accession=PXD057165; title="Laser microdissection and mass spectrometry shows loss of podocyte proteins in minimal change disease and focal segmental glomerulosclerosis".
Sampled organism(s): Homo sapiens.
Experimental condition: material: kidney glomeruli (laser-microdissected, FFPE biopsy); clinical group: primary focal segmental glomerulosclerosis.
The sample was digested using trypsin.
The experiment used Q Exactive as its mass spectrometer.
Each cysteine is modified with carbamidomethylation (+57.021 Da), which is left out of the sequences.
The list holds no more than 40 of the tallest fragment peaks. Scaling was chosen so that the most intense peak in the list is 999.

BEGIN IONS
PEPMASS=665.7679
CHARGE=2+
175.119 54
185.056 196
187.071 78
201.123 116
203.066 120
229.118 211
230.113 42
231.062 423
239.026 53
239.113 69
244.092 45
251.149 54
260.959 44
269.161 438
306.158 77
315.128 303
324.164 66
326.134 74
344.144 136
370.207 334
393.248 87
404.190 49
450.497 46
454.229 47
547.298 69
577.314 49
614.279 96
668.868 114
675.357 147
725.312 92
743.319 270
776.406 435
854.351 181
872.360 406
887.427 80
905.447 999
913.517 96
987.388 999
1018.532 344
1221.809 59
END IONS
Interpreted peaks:
269.161  y2 +HL
370.207  y3 +T
614.279  y5 +ED
743.319  y6 +E
872.360  y7 +E
987.388  y8 +D
231.062  b2 +DD
344.144  b3 +L
251.149  y2-H2O
725.312  y6-H2O
854.351  y7-H2O
326.134  b3-H2O
203.066  a2
201.123  int(DL-CO)
229.118  int(DL)
239.113  int(TH)
Proposed peptide: DDLDEEEDTHL
Confidence: high, 99%
Chemical formula: C53H79N13O27 | Calculated monoisotopic mass: 1329.5208 Da | Precursor mass error: +0.3 ppm | Share of listed intensity explained: 53% | Bonds covered: 7 of 10 | Source protein: Podocalyxin (PODXL, O00592) | Residues: 548-558 | Neutral mass: 1329.521 Da